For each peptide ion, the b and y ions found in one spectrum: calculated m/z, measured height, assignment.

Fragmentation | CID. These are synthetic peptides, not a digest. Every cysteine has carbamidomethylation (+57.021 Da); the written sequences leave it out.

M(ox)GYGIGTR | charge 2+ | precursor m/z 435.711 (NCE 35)
175.119: 5% y1; 205.064: 18% b2; 223.640: 1% y4(2+)
252.150: 1% y5(2+); 276.167: 8% y2; 333.188: 86% y3
362.193: 2% y7(2+); 368.127: 56% b3; 425.149: 10% b4
446.272: 17% y4; 503.294: 100% y5; 538.233: 29% b5
595.254: 4% b6; 666.357: 26% y6; 696.302: 2% b7
723.378: 14% y7

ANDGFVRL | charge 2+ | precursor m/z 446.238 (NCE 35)
186.087: 33% b2; 267.674: 1% y4(2+); 288.203: 70% y2
296.184: 1% y5(2+); 301.114: 31% b3; 353.698: 2% y6(2+)
387.271: 100% y3; 410.719: 17% y7(2+); 505.204: 15% b5
534.340: 38% y4; 591.361: 75% y5; 604.273: 8% b6
706.388: 100% y6; 760.374: 14% b7; 820.431: 2% y7

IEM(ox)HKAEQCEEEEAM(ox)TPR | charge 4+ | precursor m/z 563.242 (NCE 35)
175.119: 1% y1; 187.113: 1% y3(2+); 243.134: 1% b2
260.631: 3% y4(2+); 264.118: 1% b4(2+); 272.172: 5% y2
296.150: 6% y5(2+); 328.165: 1% b5(2+); 328.492: 1% b8(3+)
360.671: 4% y6(2+); 373.219: 15% y3; 390.169: 1% b3
424.850: 4% b10(3+); 425.192: 4% y7(2+); 428.205: 1% b7(2+)
467.864: 14% b11(3+); 489.713: 1% y8(2+); 492.234: 2% b8(2+)
510.878: 22% b12(3+); 520.255: 29% y4; 527.228: 2% b4
554.235: 100% y9(2+); 572.250: 6% b9(2+); 575.247: 1% y14(3+)
577.571: 16% b14(3+); 591.292: 16% y5; 620.933: 5% y15(3+)
634.250: 1% y10(2+); 636.771: 13% b10(2+); 655.323: 1% b5
669.945: 1% y16(3+); 692.617: 2% b17(3+); 698.279: 1% y11(2+)
701.292: 33% b11(2+); 712.959: 1% y17(3+); 720.334: 8% y6
726.360: 1% b6; 762.801: 1% y12(2+); 765.814: 41% b12(2+)
849.377: 3% y7; 855.403: 1% b7; 862.367: 1% y14(2+)
930.896: 1% y15(2+); 939.371: 2% b15(2+); 978.420: 1% y8
983.461: 1% b8; 1038.421: 1% b17(2+); 1107.462: 1% y9
1143.492: 1% b9; 1401.577: 1% b11

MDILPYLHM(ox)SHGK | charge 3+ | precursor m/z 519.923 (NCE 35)
147.113: 1% y1; 171.100: 1% y3(2+); 204.134: 1% y2
247.075: 13% b2; 288.134: 1% y5(2+); 341.193: 1% y3
356.663: 1% y6(2+); 360.159: 11% b3; 413.205: 1% y7(2+)
428.225: 1% y4; 473.243: 5% b4; 492.255: 2% b8(2+)
494.737: 1% y8(2+); 543.263: 68% y9(2+); 565.772: 1% b9(2+)
570.296: 1% b5; 575.261: 1% y5; 599.805: 50% y10(2+)
609.288: 1% b10(2+); 656.348: 100% y11(2+); 677.818: 1% b11(2+)
706.328: 1% b12(2+); 712.320: 1% y6; 713.861: 92% y12(2+)
733.359: 1% b6; 825.404: 1% y7; 846.443: 1% b7
983.502: 1% b8; 988.467: 1% y8; 1085.520: 1% y9
1198.604: 1% y10; 1217.569: 1% b10

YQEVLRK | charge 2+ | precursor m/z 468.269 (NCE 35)
147.113: 3% y1; 258.187: 4% y4(2+); 292.129: 35% b2
303.214: 6% y2; 322.708: 1% y5(2+); 386.737: 14% y6(2+)
395.216: 3% b6(2+); 416.298: 12% y3; 421.172: 11% b3
515.366: 22% y4; 520.240: 3% b4; 633.324: 1% b5
644.409: 100% y5; 772.468: 4% y6; 789.425: 8% b6

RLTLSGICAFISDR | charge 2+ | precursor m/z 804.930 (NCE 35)
270.192: 2% b2; 290.146: 1% y2; 371.235: 3% b7(2+)
371.240: 3% b3; 377.178: 4% y3; 451.250: 1% b8(2+)
484.324: 5% b4; 486.768: 3% b9(2+); 490.262: 7% y4
491.245: 2% y8(2+); 519.755: 1% y9(2+); 560.303: 4% b10(2+)
563.271: 2% y10(2+); 571.356: 5% b5; 628.378: 8% b6
637.330: 7% y5; 660.361: 5% b12(2+); 670.337: 8% y12(2+)
708.367: 15% y6; 726.879: 4% y13(2+); 741.462: 21% b7
868.398: 9% y7; 901.492: 11% b8; 972.530: 20% b9
981.482: 8% y8; 1038.504: 15% y9; 1119.598: 26% b10
1125.536: 14% y10; 1232.682: 19% b11; 1238.620: 10% y11
1319.714: 6% b12; 1339.667: 13% y12; 1434.741: 100% b13
1452.752: 22% y13

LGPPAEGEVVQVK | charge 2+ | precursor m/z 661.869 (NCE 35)
246.181: 1% y2; 268.166: 1% b3; 351.213: 1% y6(2+)
365.218: 1% b4; 374.240: 2% y3; 436.255: 1% b5
473.308: 2% y4; 528.290: 1% y10(2+); 565.298: 3% b6
572.377: 1% y5; 576.817: 100% y11(2+); 605.327: 6% y12(2+)
622.320: 1% b7; 701.419: 1% y6; 751.362: 1% b8
758.441: 6% y7; 850.430: 2% b9; 887.483: 2% y8
949.499: 2% b10; 958.520: 1% y9; 1055.573: 7% y10
1077.557: 1% b11; 1152.626: 1% y11; 1176.626: 3% b12
1209.647: 1% y12

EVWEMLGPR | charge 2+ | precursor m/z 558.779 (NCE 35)
175.119: 2% y1; 229.118: 6% b2; 272.172: 15% y2
329.193: 100% y3; 351.684: 1% y6(2+); 415.198: 2% b3
442.277: 28% y4; 444.723: 28% y7(2+); 494.258: 1% y8(2+)
544.240: 5% b4; 573.318: 28% y5; 675.281: 4% b5
702.360: 18% y6; 788.365: 17% b6; 845.386: 5% b7
888.440: 30% y7; 942.439: 1% b8; 987.508: 1% y8

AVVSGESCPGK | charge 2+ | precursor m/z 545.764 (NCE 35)
171.113: 10% b2; 204.134: 1% y2; 270.181: 15% b3
301.187: 31% y3; 339.150: 2% y6(2+); 357.213: 13% b4
367.661: 1% y7(2+); 411.177: 1% y8(2+); 414.235: 3% b5
460.711: 100% y9(2+); 461.218: 100% y4; 510.245: 2% y10(2+)
630.309: 8% b7; 677.292: 10% y6; 734.314: 29% y7
790.340: 18% b8; 821.346: 50% y8; 887.393: 1% b9
920.414: 34% y9; 944.414: 1% b10

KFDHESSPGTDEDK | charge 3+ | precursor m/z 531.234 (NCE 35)
262.140: 15% y2; 264.632: 2% b4(2+); 276.171: 1% b2
304.132: 1% y5(2+); 329.153: 14% b5(2+); 332.643: 1% y6(2+)
372.669: 23% b6(2+); 381.169: 100% y7(2+); 391.182: 10% y3
391.198: 10% b3; 416.185: 31% b7(2+); 424.685: 10% y8(2+)
464.712: 9% b8(2+); 468.201: 2% y9(2+); 493.222: 5% b9(2+)
506.209: 5% y4; 528.257: 1% b4; 543.746: 2% b10(2+)
601.252: 18% y11(2+); 601.260: 18% b11(2+); 607.257: 4% y5
657.299: 14% b5; 658.766: 9% y12(2+); 664.278: 14% y6
665.781: 21% b12(2+); 723.294: 24% b13(2+); 732.300: 44% y13(2+)
744.331: 6% b6; 761.331: 51% y7; 831.363: 29% b7
848.363: 11% y8; 928.416: 1% b8; 935.395: 9% y9
985.437: 1% b9; 1064.438: 1% y10; 1086.485: 1% b10
1201.497: 1% y11; 1201.512: 1% b11

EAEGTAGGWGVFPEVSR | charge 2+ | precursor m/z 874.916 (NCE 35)
262.151: 3% y2; 330.130: 1% b3; 361.219: 6% y3
387.151: 1% b4; 488.199: 1% b5; 490.262: 2% y4
559.236: 3% b6; 567.291: 1% y10(2+); 587.315: 90% y5
616.257: 2% b7; 631.320: 1% y12(2+); 673.279: 3% b8
681.844: 1% y13(2+); 710.354: 7% y14(2+); 734.383: 100% y6
774.876: 8% y15(2+); 810.394: 3% y16(2+); 833.452: 14% y7
859.358: 14% b9; 890.473: 59% y8; 916.380: 3% b10
1015.448: 29% b11; 1076.552: 16% y9; 1133.574: 17% y10
1162.516: 28% b12; 1190.595: 39% y11; 1259.569: 1% b13
1261.632: 18% y12; 1362.680: 3% y13; 1388.612: 3% b14
1419.702: 4% y14; 1487.680: 6% b15; 1548.744: 1% y15
1574.712: 2% b16; 1619.781: 1% y16

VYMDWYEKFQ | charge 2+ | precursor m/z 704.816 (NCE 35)
263.139: 44% b2; 294.145: 46% y2; 394.180: 9% b3
422.240: 59% y3; 450.716: 5% y6(2+); 508.230: 1% y7(2+)
509.206: 31% b4; 551.282: 83% y4; 558.247: 12% b8(2+)
573.750: 42% y8(2+); 631.781: 17% b9(2+); 655.282: 18% y9(2+)
695.286: 61% b5; 714.346: 100% y5; 858.349: 42% b6
900.425: 72% y6; 987.392: 47% b7; 1015.452: 82% y7
1115.487: 48% b8; 1146.492: 91% y8; 1262.555: 88% b9
1309.556: 3% y9

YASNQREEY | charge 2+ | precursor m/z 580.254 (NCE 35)
182.081: 10% y1; 235.108: 34% b2; 311.124: 3% y2
322.140: 8% b3; 360.675: 1% b6(2+); 419.688: 1% y6(2+)
425.196: 3% b7(2+); 436.183: 5% b4; 440.166: 3% y3
463.204: 31% y7(2+); 489.717: 96% b8(2+); 498.723: 7% y8(2+)
564.241: 9% b5; 596.267: 20% y4; 720.342: 8% b6
724.326: 16% y5; 838.369: 21% y6; 849.385: 18% b7
925.401: 100% y7; 978.428: 22% b8; 996.438: 8% y8